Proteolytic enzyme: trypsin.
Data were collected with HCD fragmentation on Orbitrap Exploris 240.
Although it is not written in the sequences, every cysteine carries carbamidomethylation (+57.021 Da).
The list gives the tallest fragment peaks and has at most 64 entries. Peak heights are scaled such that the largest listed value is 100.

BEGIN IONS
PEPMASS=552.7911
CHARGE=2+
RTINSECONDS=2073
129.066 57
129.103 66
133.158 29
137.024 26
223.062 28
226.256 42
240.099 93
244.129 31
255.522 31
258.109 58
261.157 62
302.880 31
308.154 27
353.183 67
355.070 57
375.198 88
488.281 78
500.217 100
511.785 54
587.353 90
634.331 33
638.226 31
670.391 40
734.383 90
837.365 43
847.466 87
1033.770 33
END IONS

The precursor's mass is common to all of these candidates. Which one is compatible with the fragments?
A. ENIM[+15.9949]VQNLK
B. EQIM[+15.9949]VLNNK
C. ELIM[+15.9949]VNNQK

Result: B, EQIM[+15.9949]VLNNK. b and y ions matched in the spectrum: 0 for A, 7 for B and 0 for C.

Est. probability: 0.99
Interpreted peaks:
ion	m/z
y2 +NK	261.157
y3 +N	375.198
y4 +L	488.281
y5 +V	587.353
y6 +M[+15.9949]	734.383
y7 +I	847.466
b2 +EQ	258.109
y1-H2O	129.103
y2-NH3	244.129
y6-CH4SO	670.391
b2-H2O	240.099
b3-H2O	353.183
b4-H2O	500.217